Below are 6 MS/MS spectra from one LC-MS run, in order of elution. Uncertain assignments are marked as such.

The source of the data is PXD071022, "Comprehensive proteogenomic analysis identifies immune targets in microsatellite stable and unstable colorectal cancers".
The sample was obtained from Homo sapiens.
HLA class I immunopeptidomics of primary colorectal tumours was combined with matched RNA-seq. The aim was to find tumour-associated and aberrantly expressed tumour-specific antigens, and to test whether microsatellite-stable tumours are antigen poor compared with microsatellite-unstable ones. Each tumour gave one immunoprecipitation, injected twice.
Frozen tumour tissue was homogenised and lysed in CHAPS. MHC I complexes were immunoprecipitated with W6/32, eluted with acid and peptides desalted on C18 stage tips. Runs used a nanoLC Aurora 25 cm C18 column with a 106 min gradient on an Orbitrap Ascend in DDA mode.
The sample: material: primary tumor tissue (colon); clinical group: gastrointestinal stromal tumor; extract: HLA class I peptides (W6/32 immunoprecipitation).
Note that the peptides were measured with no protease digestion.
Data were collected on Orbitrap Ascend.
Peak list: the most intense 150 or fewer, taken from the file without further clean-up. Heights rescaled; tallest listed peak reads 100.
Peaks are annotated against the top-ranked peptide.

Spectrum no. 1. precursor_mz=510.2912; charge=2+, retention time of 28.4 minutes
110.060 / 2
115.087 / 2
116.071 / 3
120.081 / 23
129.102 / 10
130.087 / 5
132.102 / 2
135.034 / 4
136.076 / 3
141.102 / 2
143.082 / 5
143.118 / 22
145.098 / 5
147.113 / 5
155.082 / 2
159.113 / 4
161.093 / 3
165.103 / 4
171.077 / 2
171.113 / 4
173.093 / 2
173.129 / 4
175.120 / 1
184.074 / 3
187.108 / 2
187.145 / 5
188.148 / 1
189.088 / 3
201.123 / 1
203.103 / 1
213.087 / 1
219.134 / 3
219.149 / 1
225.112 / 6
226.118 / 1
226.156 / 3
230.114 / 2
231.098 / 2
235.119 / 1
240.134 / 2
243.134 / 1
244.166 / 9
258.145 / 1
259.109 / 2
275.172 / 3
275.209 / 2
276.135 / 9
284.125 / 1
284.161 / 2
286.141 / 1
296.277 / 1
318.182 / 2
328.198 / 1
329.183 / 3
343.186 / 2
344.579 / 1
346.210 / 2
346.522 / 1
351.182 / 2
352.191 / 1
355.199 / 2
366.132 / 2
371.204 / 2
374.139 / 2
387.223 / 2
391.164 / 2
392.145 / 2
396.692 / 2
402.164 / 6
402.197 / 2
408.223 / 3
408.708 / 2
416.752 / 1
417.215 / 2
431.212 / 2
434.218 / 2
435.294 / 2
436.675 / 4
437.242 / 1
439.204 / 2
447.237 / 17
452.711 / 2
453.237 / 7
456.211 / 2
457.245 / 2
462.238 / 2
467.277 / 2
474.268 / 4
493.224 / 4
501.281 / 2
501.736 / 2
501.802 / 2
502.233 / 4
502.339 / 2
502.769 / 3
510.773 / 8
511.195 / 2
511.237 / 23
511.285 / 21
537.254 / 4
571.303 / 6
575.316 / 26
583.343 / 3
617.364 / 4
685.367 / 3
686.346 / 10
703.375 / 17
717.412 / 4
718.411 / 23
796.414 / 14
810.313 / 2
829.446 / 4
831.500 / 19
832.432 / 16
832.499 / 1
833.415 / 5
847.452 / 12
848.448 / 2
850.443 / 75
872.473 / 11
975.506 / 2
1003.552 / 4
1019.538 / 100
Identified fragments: y1 (147.113); y2 (275.209); y4 (502.339); y5 (617.364); y6 (718.411); y7 (831.500); b2 (189.088); b8++ (437.242); y1-H2O (129.102); y1-NH3 (130.087); b2-H2O (171.077); b3-H2O (284.161); a2 (161.093); precursor-H2O++ (501.281); y7 isotope (832.499)
Possible peptides:
  STLTDNIKK 90%
Mods: none; Protein: Zinc finger SWIM domain-containing protein 8 (ZSWIM8, A7E2V4)

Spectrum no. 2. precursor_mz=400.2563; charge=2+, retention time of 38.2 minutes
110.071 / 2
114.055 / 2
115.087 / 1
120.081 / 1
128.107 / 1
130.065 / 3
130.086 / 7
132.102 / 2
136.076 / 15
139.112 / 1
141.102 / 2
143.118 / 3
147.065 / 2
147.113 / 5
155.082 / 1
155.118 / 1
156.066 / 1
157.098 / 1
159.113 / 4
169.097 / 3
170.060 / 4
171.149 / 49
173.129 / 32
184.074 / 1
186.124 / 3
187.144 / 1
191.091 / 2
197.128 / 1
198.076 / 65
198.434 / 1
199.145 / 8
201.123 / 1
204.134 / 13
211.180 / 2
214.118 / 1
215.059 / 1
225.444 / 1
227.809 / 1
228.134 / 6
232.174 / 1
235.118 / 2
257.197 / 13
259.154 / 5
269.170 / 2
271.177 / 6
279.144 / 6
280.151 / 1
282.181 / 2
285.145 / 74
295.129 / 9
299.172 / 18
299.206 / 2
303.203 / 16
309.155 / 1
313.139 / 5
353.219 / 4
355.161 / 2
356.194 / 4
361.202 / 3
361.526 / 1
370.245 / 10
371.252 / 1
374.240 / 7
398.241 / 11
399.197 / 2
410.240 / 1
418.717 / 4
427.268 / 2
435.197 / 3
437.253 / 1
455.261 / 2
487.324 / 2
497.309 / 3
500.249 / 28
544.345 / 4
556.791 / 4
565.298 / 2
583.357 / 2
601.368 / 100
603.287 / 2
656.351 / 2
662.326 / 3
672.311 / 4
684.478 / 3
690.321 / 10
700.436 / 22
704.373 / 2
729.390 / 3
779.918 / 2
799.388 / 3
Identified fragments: y1 (147.113); y2 (204.134); y3 (303.203); y4 (374.240); y5 (487.324); y6 (544.345); y7 (601.368); y8 (700.436); b2 (199.145); b6 (497.309); y1-NH3 (130.086); y2-H2O (186.124); a2 (171.149); int. VGG (214.118); int. GGL (228.134); int. GGLA (299.172)
Possible peptides:
  VVGGLAVGK 99%
Mods: none; Protein: H(+)/Cl(-) exchange transporter 7 (CLCN7, P51798)

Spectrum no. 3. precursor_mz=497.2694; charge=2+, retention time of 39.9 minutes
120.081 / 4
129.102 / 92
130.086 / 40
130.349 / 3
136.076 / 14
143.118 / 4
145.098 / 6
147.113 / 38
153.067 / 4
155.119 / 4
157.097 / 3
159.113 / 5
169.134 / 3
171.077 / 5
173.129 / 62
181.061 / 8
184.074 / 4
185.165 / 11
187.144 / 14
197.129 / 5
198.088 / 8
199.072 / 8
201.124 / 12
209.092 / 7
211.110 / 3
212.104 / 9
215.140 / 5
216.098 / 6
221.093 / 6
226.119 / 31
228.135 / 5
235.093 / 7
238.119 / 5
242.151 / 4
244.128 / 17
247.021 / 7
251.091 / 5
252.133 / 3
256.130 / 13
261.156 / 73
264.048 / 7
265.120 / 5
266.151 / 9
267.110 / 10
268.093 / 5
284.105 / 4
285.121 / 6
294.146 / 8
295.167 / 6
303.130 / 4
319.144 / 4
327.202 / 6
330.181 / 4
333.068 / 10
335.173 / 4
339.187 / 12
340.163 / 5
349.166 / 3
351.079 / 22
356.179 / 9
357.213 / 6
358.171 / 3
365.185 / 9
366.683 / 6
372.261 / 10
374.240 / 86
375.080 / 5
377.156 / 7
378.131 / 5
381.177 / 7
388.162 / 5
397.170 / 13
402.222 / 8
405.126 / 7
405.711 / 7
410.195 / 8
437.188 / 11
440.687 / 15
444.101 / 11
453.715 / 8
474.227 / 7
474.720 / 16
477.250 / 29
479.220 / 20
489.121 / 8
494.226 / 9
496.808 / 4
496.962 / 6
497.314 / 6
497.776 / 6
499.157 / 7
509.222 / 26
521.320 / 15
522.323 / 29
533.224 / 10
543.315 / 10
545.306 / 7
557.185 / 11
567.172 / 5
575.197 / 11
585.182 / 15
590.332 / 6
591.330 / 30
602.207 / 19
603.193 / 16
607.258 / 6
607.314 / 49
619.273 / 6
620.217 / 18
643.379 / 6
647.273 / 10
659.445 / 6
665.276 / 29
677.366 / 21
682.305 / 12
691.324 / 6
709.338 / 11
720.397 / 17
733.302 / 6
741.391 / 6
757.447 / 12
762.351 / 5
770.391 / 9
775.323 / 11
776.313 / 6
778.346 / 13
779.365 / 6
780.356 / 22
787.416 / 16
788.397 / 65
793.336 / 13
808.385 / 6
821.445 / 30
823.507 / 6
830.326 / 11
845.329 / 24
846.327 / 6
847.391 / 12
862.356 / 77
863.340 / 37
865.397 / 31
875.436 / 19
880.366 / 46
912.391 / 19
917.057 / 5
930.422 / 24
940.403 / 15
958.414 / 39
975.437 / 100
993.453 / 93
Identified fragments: y1 (147.113); y2 (294.146); y3 (365.185); y4 (494.226); y5 (607.314); y6 (720.397); y7 (821.445); y1-H2O (129.102); y1-NH3 (130.086); y5-CH4SO (543.315); y7-CH4SO (757.447); y7-H2O++ (402.222); b3-H2O (256.130); a2 (145.098)
Possible peptides:
  ATTLLEAM[+15.9949]K 80%
  ATTLLTMDK 10%

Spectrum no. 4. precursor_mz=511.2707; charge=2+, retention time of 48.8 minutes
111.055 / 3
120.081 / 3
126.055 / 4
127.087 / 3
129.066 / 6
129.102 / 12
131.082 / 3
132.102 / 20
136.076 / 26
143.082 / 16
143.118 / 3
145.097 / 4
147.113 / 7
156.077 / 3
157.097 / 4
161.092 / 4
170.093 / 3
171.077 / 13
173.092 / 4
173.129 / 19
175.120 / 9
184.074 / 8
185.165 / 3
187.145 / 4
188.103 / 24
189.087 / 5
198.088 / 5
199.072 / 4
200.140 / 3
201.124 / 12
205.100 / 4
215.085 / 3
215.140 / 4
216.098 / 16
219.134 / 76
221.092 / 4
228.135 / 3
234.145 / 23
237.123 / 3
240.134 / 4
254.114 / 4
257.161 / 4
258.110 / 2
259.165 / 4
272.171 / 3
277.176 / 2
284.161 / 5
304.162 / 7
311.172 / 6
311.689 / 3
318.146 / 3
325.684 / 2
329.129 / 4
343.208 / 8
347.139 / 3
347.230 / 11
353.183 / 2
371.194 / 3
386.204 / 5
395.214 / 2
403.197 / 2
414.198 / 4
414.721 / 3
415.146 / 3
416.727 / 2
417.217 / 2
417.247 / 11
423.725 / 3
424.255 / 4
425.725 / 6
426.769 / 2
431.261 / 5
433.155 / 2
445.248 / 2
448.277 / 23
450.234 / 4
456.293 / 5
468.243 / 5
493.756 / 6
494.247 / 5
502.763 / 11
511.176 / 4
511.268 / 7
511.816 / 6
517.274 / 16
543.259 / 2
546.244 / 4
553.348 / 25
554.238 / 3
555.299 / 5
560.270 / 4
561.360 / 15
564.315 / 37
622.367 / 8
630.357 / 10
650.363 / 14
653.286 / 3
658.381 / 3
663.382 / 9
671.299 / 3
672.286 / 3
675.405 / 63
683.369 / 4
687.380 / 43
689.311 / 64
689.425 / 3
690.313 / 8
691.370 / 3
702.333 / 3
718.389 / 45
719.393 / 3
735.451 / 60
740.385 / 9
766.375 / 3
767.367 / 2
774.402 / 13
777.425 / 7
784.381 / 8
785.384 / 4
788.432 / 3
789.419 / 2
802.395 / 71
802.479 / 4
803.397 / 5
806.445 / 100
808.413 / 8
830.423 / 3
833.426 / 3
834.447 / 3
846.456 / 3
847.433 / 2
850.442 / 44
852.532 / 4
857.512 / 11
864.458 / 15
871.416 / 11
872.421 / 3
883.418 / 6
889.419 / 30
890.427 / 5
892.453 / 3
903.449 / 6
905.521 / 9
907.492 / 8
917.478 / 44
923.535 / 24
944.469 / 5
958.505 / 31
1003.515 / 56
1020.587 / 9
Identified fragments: y1 (147.113); y2 (234.145); y3 (347.230); y4 (448.277); y5 (561.360); y6 (675.405); y7 (806.445); y8 (907.492); b2 (216.098); b3 (347.139); y1-H2O (129.102); y6-NH3 (658.381); y7-H2O (788.432); y7-NH3 (789.419); y7-NH3++ (395.214); y8-H2O++ (445.248); b2-H2O (198.088); b2-NH3 (199.072); b3-H2O (329.129); a2 (188.103); precursor-NH3++ (502.763); precursor++ (511.268)
Possible peptides:
  NTMNITISK 99%
Mods: none; Protein: Intermembrane lipid transfer protein VPS13C (VPS13C, Q709C8)
Likely co-fragmented peptide: ATYGLNVER, 2+, precursor 511.77. Ions: b2 (173.092); y1 (175.120); y2 (304.162); y4 (517.274); y5 (630.357); y6 (687.380); y7 (850.442)

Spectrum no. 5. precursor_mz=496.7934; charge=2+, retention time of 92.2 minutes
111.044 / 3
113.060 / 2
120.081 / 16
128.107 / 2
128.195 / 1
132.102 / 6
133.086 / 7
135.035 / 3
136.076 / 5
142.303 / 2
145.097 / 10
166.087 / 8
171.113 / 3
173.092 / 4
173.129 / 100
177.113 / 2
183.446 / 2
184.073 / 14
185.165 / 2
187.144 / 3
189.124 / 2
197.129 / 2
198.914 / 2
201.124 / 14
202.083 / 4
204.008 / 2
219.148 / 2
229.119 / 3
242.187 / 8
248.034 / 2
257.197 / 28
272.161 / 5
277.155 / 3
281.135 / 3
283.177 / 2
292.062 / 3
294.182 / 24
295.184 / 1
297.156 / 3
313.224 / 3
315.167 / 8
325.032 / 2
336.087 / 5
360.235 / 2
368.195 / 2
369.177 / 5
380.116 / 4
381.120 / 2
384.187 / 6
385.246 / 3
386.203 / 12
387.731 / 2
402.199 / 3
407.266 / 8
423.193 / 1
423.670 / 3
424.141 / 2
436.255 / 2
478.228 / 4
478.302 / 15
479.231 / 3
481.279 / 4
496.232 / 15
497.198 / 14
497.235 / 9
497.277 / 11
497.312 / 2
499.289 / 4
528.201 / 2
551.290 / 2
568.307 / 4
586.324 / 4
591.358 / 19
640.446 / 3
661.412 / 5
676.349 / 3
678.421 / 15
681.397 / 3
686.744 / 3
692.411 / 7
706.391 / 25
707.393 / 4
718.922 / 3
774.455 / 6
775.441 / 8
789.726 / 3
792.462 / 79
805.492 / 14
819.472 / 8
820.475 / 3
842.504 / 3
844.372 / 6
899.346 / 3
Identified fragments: y1 (166.087); y2 (294.182); y3 (407.266); y4 (478.302); y6 (678.421); y7 (792.462); b2 (201.124); b3 (315.167); b4 (402.199); b6 (586.324); y2-NH3 (277.155); y7-H2O (774.455); y7-NH3 (775.441); y7-H2O++ (387.731); b3-H2O (297.156); b4-H2O (384.187); b6-H2O (568.307); b7-H2O (681.397); a2 (173.129); int. NS-H2O (184.073); int. NS (202.083); int. LK (242.187); int. SIA (272.161); int. ALK (313.224); int. SIAL (385.246); int. NSIA (386.203); imm(F) (120.081); y2 isotope (295.184)
Possible peptides:
  SLNSIALKF 99%
Mods: none; Protein: Oxidation resistance protein 1 (OXR1, Q8N573)

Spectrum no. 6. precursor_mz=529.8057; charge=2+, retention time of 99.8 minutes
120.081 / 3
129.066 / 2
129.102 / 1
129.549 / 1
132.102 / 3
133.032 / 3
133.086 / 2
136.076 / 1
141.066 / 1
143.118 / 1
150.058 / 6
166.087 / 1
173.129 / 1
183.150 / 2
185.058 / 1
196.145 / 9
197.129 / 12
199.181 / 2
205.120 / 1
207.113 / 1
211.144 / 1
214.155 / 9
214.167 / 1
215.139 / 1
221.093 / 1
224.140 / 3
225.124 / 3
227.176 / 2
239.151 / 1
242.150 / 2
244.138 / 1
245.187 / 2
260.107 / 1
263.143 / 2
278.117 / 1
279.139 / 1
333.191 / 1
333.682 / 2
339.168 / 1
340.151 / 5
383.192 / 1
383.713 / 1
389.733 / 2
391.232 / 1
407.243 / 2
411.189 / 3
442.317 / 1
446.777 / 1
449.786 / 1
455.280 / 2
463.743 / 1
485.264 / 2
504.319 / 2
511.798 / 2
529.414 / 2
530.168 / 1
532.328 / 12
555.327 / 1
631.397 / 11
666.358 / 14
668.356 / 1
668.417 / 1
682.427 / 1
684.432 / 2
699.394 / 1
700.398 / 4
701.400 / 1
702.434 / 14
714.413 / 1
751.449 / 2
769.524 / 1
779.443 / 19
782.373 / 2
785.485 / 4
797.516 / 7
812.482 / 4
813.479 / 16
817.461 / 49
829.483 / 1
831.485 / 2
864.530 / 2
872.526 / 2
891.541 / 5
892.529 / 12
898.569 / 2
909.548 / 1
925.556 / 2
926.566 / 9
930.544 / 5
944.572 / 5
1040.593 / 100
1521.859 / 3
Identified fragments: y1 (150.058); y2 (263.143); y4 (532.328); y5 (631.397); y6 (702.434); y7 (817.461); y8 (930.544); b2 (242.150); b8 (909.548); b8++ (455.280); b2-H2O (224.140); b2-NH3 (225.124); b3-H2O (339.168); b3-NH3 (340.151); b4-NH3 (411.189); b6-NH3 (666.358); b6-H2O++ (333.191); b6-NH3++ (333.682); b7-NH3 (779.443); b7-H2O++ (389.733); b8-H2O (891.541); b8-NH3 (892.529); a2 (214.155); int. LL-CO (199.181); int. LL (227.176)
Possible peptides:
  QLDAVRLLM 99%
Mods: none; Protein: NF-kappa-B inhibitor zeta (NFKBIZ, Q9BYH8)